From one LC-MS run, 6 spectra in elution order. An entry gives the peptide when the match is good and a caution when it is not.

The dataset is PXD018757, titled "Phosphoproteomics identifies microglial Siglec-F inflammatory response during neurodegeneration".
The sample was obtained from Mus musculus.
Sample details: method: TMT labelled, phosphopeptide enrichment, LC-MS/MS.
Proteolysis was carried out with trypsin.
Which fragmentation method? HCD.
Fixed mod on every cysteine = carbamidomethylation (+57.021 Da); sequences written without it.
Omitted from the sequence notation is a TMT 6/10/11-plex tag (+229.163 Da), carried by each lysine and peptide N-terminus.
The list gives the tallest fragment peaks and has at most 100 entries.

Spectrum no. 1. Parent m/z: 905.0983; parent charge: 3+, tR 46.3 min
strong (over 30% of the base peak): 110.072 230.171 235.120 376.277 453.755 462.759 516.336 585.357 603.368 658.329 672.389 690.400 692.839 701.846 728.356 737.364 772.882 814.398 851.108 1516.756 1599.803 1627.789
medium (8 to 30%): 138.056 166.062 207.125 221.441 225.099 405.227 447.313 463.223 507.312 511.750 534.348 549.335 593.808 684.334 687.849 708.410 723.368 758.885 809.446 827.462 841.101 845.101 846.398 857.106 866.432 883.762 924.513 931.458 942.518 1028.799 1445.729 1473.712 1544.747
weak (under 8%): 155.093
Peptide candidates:
1) YRPGYSSSSTSAAM[Oxidation]PHSSS[Phospho]AK, 60%
2) YRPGYSSSSTSAAM[Oxidation]PHSS[Phospho]SAK, 35%
These differ only in where the modification sits.
Neutral mass: 2712.273 Da
Peak annotations (first sequence): y1 376.277, y2 447.313, y6(2+) 463.223, y7(2+) 511.750, b2 549.335, b10(2+) 658.329, b11(2+) 701.846, b12 1473.712, b12(2+) 737.364, b13 1544.747, b13(2+) 772.882, b14(2+) 846.398, y3-H3PO4 516.336, y4-H3PO4 603.368, y5-H3PO4 690.400, y6-H3PO4 827.462, y7-H3PO4 924.513, y7-H3PO4(2+) 462.759, b11-H2O(2+) 692.839, b12-H2O(2+) 728.356, b14-CH4SO 1627.789, a12 1445.729, a13 1516.756, precursor-CH4SO(3+) 883.762, internal-PH-CO 207.125, internal-HS 225.099, internal-PH 235.120, Imm-H 110.072, whole tag 230.171

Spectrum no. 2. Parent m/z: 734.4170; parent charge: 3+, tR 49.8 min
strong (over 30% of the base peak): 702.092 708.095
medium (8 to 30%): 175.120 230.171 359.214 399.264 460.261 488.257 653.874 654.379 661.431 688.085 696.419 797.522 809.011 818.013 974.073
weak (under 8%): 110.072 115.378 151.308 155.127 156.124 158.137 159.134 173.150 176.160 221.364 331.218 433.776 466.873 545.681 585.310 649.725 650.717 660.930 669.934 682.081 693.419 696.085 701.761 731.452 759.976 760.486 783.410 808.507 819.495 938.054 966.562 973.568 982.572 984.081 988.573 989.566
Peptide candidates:
1) EEPPTPKS[Phospho]PPKAR, 99%
Calculated monoisotopic mass: 2200.2226 Da
Error: +3.0 ppm
Neutral mass: 2200.229 Da
Peak annotations: y1 175.120, y5 797.522, y5(2+) 399.264, b1 359.214, b2 488.257, b3 585.310, b5 783.410, y6-H3PO4(2+) 433.776, y8-H3PO4(2+) 660.930, y10-H3PO4(2+) 759.976, y11-H3PO4(2+) 808.507, b8-H3PO4(2+) 653.874, a1 331.218, a2 460.261, precursor-H3PO4(3+) 701.761, whole tag 230.171, b8-H3PO4(2+) M+1 654.379

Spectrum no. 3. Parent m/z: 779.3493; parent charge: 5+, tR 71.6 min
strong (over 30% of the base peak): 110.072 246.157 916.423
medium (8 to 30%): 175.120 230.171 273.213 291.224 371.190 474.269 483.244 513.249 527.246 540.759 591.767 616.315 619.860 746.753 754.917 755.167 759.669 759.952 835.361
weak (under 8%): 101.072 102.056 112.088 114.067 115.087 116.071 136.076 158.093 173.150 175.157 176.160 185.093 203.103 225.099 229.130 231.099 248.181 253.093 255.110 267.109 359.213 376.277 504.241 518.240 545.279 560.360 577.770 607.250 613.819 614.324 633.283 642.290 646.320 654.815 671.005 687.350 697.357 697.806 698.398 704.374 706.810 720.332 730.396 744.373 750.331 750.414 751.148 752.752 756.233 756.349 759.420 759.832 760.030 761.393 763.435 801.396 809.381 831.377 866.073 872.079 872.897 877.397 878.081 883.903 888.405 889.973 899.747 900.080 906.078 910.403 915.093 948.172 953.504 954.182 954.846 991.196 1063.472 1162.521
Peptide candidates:
1) EGEAAGGDHETESTS[Phospho]DKETDIDDRYGDLDAR, 40%
2) EGEAAGGDHETEST[Phospho]SDKETDIDDRYGDLDAR, 20%
3) EGEAAGGDHETESTSDKET[Phospho]DIDDRYGDLDAR, 15%
4) EGEAAGGDHETES[Phospho]TSDKETDIDDRYGDLDAR, 15%
These differ only in where the modification sits.
Neutral mass: 3891.710 Da
Peak annotations (first sequence): y1 175.120, y2 246.157, y4 474.269, y6 646.320, y7 809.381, y8(2+) 483.244, y9(2+) 540.759, y11(2+) 654.815, y15(3+) 671.005, b1 359.213, b3 545.279, b4 616.315, b5 687.350, b6 744.373, b7 801.396, b8 916.423, b9(2+) 527.246, b10(2+) 591.767, b11(2+) 642.290, b12(2+) 706.810, b13(2+) 750.331, y1-NH3 158.093, y2-NH3 229.130, b9-H2O(2+) 518.240, b11-H2O(2+) 633.283, b12-H2O(2+) 697.806, b15-H3PO4(2+) 835.361, internal-ET-CO 203.103, internal-DH-CO 225.099, internal-ET 231.099, internal-DH 253.093, internal-HE 267.109, Imm-E 102.056, Imm-H 110.072, Imm-R-NH3 112.088, Imm-Y 136.076, whole tag 230.171

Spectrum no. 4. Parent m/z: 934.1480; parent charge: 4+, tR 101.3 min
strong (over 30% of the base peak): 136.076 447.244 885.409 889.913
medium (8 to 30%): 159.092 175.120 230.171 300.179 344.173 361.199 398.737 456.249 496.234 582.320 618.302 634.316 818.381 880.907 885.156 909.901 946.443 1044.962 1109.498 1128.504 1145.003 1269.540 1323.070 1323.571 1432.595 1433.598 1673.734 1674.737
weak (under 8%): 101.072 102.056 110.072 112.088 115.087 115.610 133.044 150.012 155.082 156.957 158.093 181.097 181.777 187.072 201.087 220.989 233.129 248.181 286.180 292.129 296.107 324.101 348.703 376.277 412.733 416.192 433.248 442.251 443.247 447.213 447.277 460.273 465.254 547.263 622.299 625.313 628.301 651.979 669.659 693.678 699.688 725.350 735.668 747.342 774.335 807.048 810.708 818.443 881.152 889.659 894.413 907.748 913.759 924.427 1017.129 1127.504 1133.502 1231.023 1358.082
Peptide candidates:
1) S[Phospho]GSRPQS[Phospho]PSGDAESRGDAAVYCYQAEAGEWR, 60%
2) SGS[Phospho]RPQS[Phospho]PSGDAESRGDAAVYCYQAEAGEWR, 35%
These differ only in where the modification sits.
Neutral mass: 3732.563 Da
Peak annotations (first sequence): y1 175.120, y2 361.199, y4 547.263, y5 618.302, y6 747.342, y7 818.381, y8 946.443, y9 1109.498, y10 1269.540, y11 1432.595, y14 1673.734, y18(2+) 1044.962, y20(2+) 1145.003, y22(2+) 1231.023, y24(2+) 1323.070, y1-NH3 158.093, y2-NH3 344.173, b3-H3PO4 443.247, b4-H3PO4(2+) 300.179, b5-H3PO4(2+) 348.703, b6-H3PO4(2+) 412.733, b7-H3PO4(2+) 496.234, b13-H3PO4(2+) 774.335, b16-H3PO4(2+) 924.427, internal-SRGD 416.192, Imm-Q 101.072, Imm-E 102.056, Imm-R-NH3 112.088, Imm-C(cam) 133.044, Imm-Y 136.076, Imm-W 159.092, whole tag 230.171, y24(2+) M+1 1323.571, y11 M+1 1433.598, y14 M+1 1674.737

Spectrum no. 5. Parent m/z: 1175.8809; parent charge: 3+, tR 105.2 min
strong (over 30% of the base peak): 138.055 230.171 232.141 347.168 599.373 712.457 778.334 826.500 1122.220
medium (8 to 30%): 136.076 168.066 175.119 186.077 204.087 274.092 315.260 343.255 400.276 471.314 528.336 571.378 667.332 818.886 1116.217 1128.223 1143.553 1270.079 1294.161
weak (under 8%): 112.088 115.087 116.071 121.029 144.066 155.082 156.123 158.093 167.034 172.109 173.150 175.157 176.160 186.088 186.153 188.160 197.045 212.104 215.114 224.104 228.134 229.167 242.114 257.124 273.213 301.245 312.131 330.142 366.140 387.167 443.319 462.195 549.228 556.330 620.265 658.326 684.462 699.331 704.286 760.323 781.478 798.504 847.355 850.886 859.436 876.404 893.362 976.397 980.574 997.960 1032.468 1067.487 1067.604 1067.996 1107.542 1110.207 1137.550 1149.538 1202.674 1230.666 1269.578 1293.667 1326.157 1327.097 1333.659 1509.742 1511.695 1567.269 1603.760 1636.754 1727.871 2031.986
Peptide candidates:
1) LGAGALNPGSYAS[Phospho]LEDTSDKM[Oxidation]DGTASDDGR, 90%
Calculated monoisotopic mass: 3524.6020 Da
Error: +5.3 ppm
Neutral mass: 3524.621 Da
Peak annotations: y1 175.119, y2 232.141, y3 347.168, y4 462.195, y5 549.228, y6 620.265, y8 778.334, y9 893.362, y11(2+) 699.331, y14(2+) 850.886, b1 343.255, b2 400.276, b3 471.314, b4 528.336, b5 599.373, b6 712.457, b7 826.500, b9 980.574, b10 1067.604, b11 1230.666, y1-NH3 158.093, y2-NH3 215.114, y3-NH3 330.142, y7-NH3 704.286, y8-H2O 760.323, y10-CH4SO 976.397, y11-CH4SO 1333.659, y11-CH4SO(2+) 667.332, y14-CH4SO 1636.754, y14-CH4SO(2+) 818.886, b16-H3PO4 1727.871, a1 315.260, a3 443.319, a5 571.378, a6 684.462, a7 798.504, a11 1202.674, internal-PG 155.082, internal-GAG 186.088, internal-NP 212.104, internal-PGS-H2O 224.104, internal-LN 228.134, internal-PGS 242.114, internal-GAGA 257.124, Imm-R-NH3 112.088, Imm-Y 136.076, whole tag 230.171

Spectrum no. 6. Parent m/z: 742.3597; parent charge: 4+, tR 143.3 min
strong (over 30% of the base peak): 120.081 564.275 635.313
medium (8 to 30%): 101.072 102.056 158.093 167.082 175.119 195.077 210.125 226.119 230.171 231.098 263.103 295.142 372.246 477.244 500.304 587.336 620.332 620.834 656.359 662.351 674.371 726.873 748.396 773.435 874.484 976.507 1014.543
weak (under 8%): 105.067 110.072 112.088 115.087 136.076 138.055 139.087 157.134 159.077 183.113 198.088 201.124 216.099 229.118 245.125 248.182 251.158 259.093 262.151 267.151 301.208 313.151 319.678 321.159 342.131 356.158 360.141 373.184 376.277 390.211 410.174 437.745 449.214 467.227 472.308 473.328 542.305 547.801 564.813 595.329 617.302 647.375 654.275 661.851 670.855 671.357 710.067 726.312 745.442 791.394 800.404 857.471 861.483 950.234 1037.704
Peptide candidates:
1) AAQSSVTAS[Phospho]PQTEEFFDLIASSQSR, 98%
Calculated monoisotopic mass: 2965.3909 Da
Error: +6.3 ppm
Neutral mass: 2965.410 Da
Peak annotations: y1 175.119, y2 262.151, y3 390.211, y4 477.244, y5 564.275, y6 635.313, y7 748.396, y8 861.483, y9 976.507, b1 301.208, b2 372.246, b3 500.304, b4 587.336, b5 674.371, b6 773.435, b7 874.484, y1-NH3 158.093, y2-NH3 245.125, y3-NH3 373.184, y6-H2O 617.302, b5-H2O 656.359, b9-H3PO4 1014.543, a3 472.308, a6 745.442, internal-AS 159.077, internal-VT-H2O 183.113, internal-QS-H2O 198.088, internal-VT 201.124, internal-QS 216.099, internal-PQ 226.119, internal-DL 229.118, internal-TE 231.098, internal-EE 259.093, internal-FD 263.103, internal-TEE-H2O 342.131, internal-TEE 360.141, internal-FFD 410.174, Imm-Q 101.072, Imm-E 102.056, Imm-R-NH3 112.088, Imm-F 120.081, whole tag 230.171